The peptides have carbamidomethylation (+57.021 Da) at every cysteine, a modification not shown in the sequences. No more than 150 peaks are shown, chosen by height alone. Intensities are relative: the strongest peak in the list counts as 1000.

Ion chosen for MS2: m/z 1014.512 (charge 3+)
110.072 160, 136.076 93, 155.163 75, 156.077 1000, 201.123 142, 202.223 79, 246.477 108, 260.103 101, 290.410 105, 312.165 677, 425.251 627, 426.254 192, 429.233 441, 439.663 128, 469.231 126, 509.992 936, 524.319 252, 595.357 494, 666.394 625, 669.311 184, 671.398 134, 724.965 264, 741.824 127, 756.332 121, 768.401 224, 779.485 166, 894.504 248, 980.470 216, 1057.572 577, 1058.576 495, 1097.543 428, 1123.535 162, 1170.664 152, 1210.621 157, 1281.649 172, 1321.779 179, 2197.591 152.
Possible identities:
#1 VTLDPELEEALASASDTELYDLAAVLGVH (confidence 99%)
Chemical formula: C134H213N31O49; Calculated mass: 3040.5128 Da; Explained intensity: 73%; Bonds covered: 16 of 28; From protein: Tropomodulin-2 (TMOD2, Q9NZR1); Taxon: Homo sapiens; Neutral mass: 3040.514 Da; Order not shown by the fragments: V1-T2, L3-D4, P5-L7, E8-A10, S13-E18, G27-V28
Interpreted peaks: 156.077 y1; 312.165 y3; 425.251 y4; 524.319 y5; 595.357 y6; 666.394 y7; 779.485 y8; 894.504 y9; 1057.572 y10; 1170.664 y11; 201.123 b2; 429.233 b4; 768.401 b7; 1097.543 b10; 1210.621 b11; 1281.649 b12; 469.231 internal-PELE; 669.311 internal-PELEEA; 110.072 H immonium; 136.076 Y immonium; 426.254 y4 iso1; 1058.576 y10 iso1

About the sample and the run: Material from Homo sapiens was analysed. The peptide ions were fragmented by HCD.